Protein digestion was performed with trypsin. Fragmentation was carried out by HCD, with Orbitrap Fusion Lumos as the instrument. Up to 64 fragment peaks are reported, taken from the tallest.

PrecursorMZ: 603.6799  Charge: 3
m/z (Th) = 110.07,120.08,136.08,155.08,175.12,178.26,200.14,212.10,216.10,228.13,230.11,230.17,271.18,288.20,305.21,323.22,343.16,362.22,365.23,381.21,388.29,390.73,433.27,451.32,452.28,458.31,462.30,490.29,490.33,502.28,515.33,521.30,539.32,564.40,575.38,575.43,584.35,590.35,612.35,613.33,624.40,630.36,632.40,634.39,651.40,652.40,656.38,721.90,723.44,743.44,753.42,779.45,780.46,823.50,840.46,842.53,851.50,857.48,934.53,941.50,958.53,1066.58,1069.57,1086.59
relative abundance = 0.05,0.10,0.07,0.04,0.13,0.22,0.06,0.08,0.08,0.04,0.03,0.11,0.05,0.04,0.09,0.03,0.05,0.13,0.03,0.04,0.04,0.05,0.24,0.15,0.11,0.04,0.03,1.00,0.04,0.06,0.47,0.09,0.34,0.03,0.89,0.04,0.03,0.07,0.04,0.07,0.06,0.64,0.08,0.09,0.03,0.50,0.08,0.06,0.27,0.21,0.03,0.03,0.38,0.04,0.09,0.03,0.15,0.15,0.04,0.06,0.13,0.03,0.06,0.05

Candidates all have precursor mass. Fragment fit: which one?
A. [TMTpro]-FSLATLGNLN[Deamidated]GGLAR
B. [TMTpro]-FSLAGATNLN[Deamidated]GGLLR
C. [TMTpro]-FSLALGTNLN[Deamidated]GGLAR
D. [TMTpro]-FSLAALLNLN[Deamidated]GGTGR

B

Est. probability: 99%
Fragment annotation: 175.12 y1+, 288.20 y2+, 458.31 y4+, 515.33 y5+, 630.36 y6+, 743.44 y7+, 857.48 y8+, 958.53 y9+, 1086.59 y11+, 452.28 b1+, 539.32 b2+, 652.40 b3+, 723.44 b4+, 780.46 b5+, 851.50 b6+, 1066.58 b8+, 271.18 y2-NH3+, 613.33 y6-NH3+, 840.46 y8-NH3+, 941.50 y9-NH3+, 1069.57 y11-NH3+, 521.30 b2-H2O+, 634.39 b3-H2O+, 934.53 b7-H2O+, 624.40 a3+, 823.50 a6+, 200.14 internal NL-CO, 212.10 internal GAT-H2O, 216.10 internal TN, 228.13 internal NL, 230.11 internal GAT, 343.16 internal NLN[Deamidated], 120.08 immonium F, 305.21 intact tag